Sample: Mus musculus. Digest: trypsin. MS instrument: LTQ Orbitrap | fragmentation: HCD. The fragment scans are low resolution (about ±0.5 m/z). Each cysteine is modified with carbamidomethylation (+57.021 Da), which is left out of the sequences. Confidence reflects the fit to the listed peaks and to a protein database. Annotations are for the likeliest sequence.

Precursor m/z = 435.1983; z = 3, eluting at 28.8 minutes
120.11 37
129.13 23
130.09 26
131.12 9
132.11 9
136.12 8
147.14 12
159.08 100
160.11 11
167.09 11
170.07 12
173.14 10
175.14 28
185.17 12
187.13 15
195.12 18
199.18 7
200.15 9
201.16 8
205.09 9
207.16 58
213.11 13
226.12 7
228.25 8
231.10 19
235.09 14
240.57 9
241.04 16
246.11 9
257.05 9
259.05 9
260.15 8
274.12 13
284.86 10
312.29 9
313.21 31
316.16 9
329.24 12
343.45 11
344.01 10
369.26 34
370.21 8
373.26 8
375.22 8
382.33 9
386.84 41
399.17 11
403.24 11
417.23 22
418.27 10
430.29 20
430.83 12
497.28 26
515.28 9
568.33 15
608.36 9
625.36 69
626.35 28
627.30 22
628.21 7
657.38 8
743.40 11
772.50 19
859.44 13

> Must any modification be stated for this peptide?
Nope.

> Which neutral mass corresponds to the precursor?
1302.573 Da, from (m/z − 1.00728) × 3.

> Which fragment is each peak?
y1 +R = 175.14; y2 +H = 312.29; y3 +G = 369.26; y3²⁺ = 185.17; y4 +Q = 497.28; y5 +A = 568.33; y5²⁺ = 284.86; y6 +G = 625.36; y6²⁺ = 313.21; y7 +F = 772.50; y7²⁺ = 386.84; y8 +S = 859.44; y8²⁺ = 430.29; b2 +EE = 259.05; y6-NH3 = 608.36; a2 = 231.10; a3 = 417.23; Imm-F = 120.11; Imm-W = 159.08; y3 M+1 = 370.21; y6 M+1 = 626.35

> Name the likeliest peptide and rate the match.
EEWSFGAQGHR
How sure: 99%

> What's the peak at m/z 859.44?
Assignment for m/z 859.44: y8, i.e. the last 8 residues (SFGAQGHR), charge 1+.